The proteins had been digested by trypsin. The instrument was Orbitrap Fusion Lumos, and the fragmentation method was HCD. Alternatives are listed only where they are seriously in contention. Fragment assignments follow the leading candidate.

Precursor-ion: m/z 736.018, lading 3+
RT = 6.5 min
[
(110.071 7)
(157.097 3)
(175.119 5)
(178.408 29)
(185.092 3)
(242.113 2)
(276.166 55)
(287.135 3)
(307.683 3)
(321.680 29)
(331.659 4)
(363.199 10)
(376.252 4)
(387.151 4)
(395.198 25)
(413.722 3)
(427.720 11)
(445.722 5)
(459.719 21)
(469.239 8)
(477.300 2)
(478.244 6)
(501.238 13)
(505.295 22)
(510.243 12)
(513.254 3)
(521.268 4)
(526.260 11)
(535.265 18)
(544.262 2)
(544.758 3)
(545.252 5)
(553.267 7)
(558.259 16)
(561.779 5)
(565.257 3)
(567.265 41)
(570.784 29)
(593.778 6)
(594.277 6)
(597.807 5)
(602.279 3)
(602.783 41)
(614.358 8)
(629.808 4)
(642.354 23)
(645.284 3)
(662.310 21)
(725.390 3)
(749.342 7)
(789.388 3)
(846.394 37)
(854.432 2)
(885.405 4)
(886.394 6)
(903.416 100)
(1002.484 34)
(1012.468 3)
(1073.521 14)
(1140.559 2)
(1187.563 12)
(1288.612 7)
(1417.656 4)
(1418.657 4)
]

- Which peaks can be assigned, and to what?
  110.071 = imm. H; 157.097 = int(VG); 175.119 = y1; 185.092 = int(PS); 242.113 = int(GPS); 276.166 = y2; 287.135 = int(TNA); 321.680 = b3^2; 331.659 = y6^2; 376.252 = b1; 387.151 = int(PSSD); 395.198 = b4^2; 459.719 = b5^2; 477.300 = a2; 501.238 = b6-H2O^2; 505.295 = b2; 510.243 = b6^2; 558.259 = b7-H2O^2; 565.257 = y5; 567.265 = b7^2; 593.778 = b8-H2O^2; 594.277 = b8-H2O^2 13C; 602.783 = b8^2; 614.358 = a3; 642.354 = b3; 645.284 = y6-NH3; 662.310 = y6; 725.390 = b4-CH4SO; 749.342 = y7; 789.388 = b4; 846.394 = y8; 854.432 = b5-CH4SO; 885.405 = y9-H2O; 886.394 = y9-NH3; 903.416 = y9; 1002.484 = y10; 1073.521 = y11; 1140.559 = b8-CH4SO; 1187.563 = y12; 1288.612 = y13; 1417.656 = y14; 1418.657 = y14 13C

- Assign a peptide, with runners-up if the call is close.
  (+304.21)-AEHM(+15.99)ETNAVGPSPSSDTR 99%

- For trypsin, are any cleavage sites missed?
  None.

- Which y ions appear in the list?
  y1, y2, y5, y6, y7, y8, y9, y10, y11, y12, y13 and y14.

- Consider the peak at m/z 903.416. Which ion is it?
  The m/z 903.416 peak is y9, meaning the last 9 residues (GPSPSSDTR), charge 1+.